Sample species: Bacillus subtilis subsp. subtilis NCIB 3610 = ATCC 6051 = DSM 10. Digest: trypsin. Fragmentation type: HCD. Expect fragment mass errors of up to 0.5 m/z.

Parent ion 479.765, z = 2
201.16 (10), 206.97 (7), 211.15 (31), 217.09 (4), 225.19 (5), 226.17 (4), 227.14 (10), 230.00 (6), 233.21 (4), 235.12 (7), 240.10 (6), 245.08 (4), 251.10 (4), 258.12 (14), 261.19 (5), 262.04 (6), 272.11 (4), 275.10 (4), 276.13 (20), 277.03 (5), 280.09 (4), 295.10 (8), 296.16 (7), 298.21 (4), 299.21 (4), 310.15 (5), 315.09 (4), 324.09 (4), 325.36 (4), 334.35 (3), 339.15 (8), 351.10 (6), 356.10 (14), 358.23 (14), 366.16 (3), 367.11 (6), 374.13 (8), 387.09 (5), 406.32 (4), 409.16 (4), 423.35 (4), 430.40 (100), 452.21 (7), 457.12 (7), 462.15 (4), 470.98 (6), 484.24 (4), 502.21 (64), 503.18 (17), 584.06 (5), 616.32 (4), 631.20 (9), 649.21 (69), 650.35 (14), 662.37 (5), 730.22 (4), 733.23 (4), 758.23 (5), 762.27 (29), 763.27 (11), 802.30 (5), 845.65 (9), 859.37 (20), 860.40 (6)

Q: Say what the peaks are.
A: [(258.12, "y2-H2O"), (276.13, "y2"), (310.15, "b3"), (387.09, "y3-H2O"), (430.40, "y7(2+)"), (457.12, "b4"), (484.24, "y4-H2O"), (502.21, "y4"), (503.18, "y4+i"), (631.20, "y5-H2O"), (649.21, "y5"), (650.35, "y5+i"), (762.27, "y6"), (763.27, "y6+i"), (859.37, "y7"), (860.40, "y7+i")]

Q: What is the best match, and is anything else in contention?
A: VPIFPEEK (0.99)

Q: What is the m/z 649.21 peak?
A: What appears at m/z 649.21 is y5, namely the last 5 residues (FPEEK), charge 1+.